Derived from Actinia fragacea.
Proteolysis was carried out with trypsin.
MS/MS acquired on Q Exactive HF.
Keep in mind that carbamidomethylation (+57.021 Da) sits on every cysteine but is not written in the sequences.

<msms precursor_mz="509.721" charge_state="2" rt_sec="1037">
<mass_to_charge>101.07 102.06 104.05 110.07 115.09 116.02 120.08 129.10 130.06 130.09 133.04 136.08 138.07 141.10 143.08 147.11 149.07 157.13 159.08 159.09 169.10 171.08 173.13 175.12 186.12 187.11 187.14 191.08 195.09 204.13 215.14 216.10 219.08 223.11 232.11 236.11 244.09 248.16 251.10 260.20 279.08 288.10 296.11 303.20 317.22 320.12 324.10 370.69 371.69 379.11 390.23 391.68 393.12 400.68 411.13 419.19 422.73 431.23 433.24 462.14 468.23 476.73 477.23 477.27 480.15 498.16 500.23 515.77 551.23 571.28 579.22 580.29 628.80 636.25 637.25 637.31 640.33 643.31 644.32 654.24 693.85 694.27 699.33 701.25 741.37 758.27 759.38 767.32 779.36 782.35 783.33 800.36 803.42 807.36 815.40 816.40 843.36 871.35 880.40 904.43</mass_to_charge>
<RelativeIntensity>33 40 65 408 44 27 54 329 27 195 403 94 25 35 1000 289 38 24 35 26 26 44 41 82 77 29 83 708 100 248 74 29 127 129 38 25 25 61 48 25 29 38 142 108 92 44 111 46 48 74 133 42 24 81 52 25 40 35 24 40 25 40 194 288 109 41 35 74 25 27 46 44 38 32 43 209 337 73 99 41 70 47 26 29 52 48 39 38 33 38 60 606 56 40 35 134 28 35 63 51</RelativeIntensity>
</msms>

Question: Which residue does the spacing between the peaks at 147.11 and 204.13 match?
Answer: The gap comes to 57.02. The residue that fits is glycine (G), residue mass 57.02.

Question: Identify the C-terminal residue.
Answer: K, lysine.

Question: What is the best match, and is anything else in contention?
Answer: SMCYSSVGK
Match probability: 0.99

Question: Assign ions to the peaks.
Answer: y1 at 147.11, y2 at 204.13, y3 at 303.20, y4 at 390.23, y5 at 477.27, y6 at 640.33, y7 at 800.36, y7++ at 400.68, b2 at 219.08, b3 at 379.11, y1-H2O at 129.10, y1-NH3 at 130.09, y2-H2O at 186.12, y2-NH3 at 187.11, y7-H2O at 782.35, y7-NH3 at 783.33, y7-H2O++ at 391.68, a2 at 191.08, int. CYS-H2O at 393.12, int. CYS at 411.13, int. CYSS at 498.16, imm(M) at 104.05, imm(C(cam)) at 133.04, imm(Y) at 136.08

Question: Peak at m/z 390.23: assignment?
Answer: The ion at m/z 390.23 is y4, corresponding to the last 4 residues (SVGK), charge 1+.

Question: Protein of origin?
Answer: Metalloendopeptidase (LOC116305783, A0A6P8J1E2, Actinia tenebrosa), residues 260 to 268.

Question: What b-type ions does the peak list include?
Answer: b2 and b3.